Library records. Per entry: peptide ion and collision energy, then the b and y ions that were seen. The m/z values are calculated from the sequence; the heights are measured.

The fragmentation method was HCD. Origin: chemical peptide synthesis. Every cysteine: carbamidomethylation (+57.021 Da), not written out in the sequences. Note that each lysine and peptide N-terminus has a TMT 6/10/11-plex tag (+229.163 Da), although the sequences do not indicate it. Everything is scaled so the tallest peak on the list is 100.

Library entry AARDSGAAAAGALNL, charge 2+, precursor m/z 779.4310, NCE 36
132.102	2	y1
246.145	17	y2
301.207	2	b1
359.229	3	y3
429.735	2	b7++
465.254	9	b8++
487.287	2	y5
500.772	20	b9++
528.346	2	b3
536.291	22	b10++
564.802	93	b11++
600.320	100	b12++
643.372	9	b4
656.862	27	b13++
700.399	2	y8
713.884	22	b14++
858.463	2	b7
929.500	4	b8
1000.537	5	b9
1071.574	4	b10
1128.596	7	b11
1199.633	12	b12
1312.717	3	b13

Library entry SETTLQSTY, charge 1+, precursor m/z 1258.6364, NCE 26
317.202	4	b1
446.245	14	b2
498.219	1	y4
547.292	16	b3
648.340	37	b4
761.424	71	b5
889.483	100	b6
976.515	50	b7
1077.562	40	b8

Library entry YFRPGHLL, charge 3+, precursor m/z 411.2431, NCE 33
132.102	8	y1
245.186	4	y2
348.705	7	b3++
393.234	4	b1
425.742	27	b5++
494.272	100	b6++
536.319	2	y5
540.302	3	b2
550.814	7	b7++
839.489	1	y7
850.477	7	b5

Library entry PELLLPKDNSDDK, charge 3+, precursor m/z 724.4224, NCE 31
376.276	75	y1
456.266	42	b2
491.303	50	y2
569.350	33	b3
625.418	17	b7++
682.434	50	b4
682.931	75	b8++
688.875	100	y8++
693.362	17	y4
739.953	8	b9++
745.417	33	y9++
795.518	58	b5
801.959	25	y10++
807.405	50	y5
840.982	50	b11++
858.501	25	y11++
898.496	50	b12++
922.432	17	y6
1376.742	25	y8